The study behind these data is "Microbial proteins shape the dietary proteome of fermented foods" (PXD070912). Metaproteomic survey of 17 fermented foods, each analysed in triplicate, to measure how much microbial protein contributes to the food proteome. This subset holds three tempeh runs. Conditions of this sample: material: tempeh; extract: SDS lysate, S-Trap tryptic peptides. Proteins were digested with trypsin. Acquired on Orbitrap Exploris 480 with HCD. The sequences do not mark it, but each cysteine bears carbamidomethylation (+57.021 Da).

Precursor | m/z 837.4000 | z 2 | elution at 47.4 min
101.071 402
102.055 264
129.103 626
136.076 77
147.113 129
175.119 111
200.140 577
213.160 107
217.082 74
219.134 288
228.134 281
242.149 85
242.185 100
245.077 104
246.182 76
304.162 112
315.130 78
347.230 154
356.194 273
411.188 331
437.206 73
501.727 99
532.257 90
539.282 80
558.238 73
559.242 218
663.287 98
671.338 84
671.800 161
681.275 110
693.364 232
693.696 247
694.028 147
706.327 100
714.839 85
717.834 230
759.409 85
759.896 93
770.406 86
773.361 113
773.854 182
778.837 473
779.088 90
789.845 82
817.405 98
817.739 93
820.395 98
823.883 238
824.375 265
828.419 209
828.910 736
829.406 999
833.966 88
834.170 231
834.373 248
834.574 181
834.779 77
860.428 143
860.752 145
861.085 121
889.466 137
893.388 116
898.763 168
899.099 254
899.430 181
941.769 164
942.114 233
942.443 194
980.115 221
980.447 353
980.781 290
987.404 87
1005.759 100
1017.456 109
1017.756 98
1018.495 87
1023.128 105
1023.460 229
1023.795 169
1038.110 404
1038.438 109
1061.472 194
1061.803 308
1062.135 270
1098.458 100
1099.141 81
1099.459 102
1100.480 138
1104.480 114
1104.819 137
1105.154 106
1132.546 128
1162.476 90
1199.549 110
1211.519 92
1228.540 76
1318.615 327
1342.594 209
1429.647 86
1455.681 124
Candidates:
1. NLQGENEGEDKGAIVT (medium, 80%)
Measured neutral mass: 1672.785 Da
Fragment matches: y2 (219.13) | y9 (889.47) | y10 (1018.50) | y11 (1132.55) | y13 (1318.62) | b2 (228.13) | b3 (356.19) | b13 (1342.59) | b13^2 (671.80) | b14 (1455.68) | y1-H2O (102.06) | y14-NH3 (1429.65) | y14-H2O^2 (714.84) | b13-NH3^2 (663.29) | a2 (200.14) | imm Q (101.07)